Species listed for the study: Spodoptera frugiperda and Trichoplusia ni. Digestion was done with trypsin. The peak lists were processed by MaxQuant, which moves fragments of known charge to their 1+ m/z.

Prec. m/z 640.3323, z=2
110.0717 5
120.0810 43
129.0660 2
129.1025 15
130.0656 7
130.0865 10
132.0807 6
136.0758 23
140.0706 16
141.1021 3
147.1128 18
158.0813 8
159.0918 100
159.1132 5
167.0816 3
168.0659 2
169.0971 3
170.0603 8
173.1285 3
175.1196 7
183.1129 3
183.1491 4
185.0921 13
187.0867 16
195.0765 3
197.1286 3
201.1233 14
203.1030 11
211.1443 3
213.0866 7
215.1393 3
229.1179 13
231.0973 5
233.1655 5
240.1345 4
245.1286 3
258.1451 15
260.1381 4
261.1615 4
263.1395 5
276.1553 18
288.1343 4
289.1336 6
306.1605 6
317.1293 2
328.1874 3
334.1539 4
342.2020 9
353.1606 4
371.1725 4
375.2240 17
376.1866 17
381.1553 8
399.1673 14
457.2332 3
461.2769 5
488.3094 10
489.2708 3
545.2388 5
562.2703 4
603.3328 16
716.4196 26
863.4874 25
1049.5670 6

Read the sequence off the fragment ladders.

The precursor m/z of 640.3323 at charge 2+ translates to a neutral mass of 1278.650 Da.

The y-ion series, read from the C-terminus, with a start of 19.018 (water plus a proton):
y1 147.1128: +128.0950 = K
y2 276.1553: +129.0425 = E
y3 375.2240: +99.0687 = V
y4 488.3094: +113.0854 = L/I
y5 603.3328: +115.0234 = D
y6 716.4196: +113.0868 = L/I
y7 863.4874: +147.0678 = F
y8 1049.5670: +186.0796 = W
Taking the last y ion from MH+ leaves 230.09 = possibly E + T, or M + V (order not shown)

Result: (230.09 Da)WFLDLVEK, incomplete where a mass is shown. Mass does not tell L from I, so L stands for either.

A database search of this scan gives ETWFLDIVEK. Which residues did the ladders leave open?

ET accounts for the 230.09 gap (calc. 230.090).
Calculated mass 1278.650 Da; observed 1278.650 Da.

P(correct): 99%
Fragment matches:
- immonium F, 120.0810
- y1-H2O, 129.1025
- y1-NH3, 130.0865
- y1, 147.1128
- immonium W, 159.0918
- LD-CO internal, 201.1233
- a2, 203.1030
- b2-H2O, 213.0866
- LD internal, 229.1179
- b2, 231.0973
- FL-CO internal, 233.1655
- y2-H2O, 258.1451
- TW-CO internal, 260.1381
- FL internal, 261.1615
- y2, 276.1553
- TW internal, 288.1343
- WF-CO internal, 306.1605
- DIV internal, 328.1874
- WF internal, 334.1539
- LDI internal, 342.2020
- y3, 375.2240
- FLD internal, 376.1866
- b3-H2O, 399.1673
- y4, 488.3094
- FLDI internal, 489.2708
- WFLD internal, 562.2703
- y5, 603.3328
- y6, 716.4196
- y7, 863.4874
- y8, 1049.5670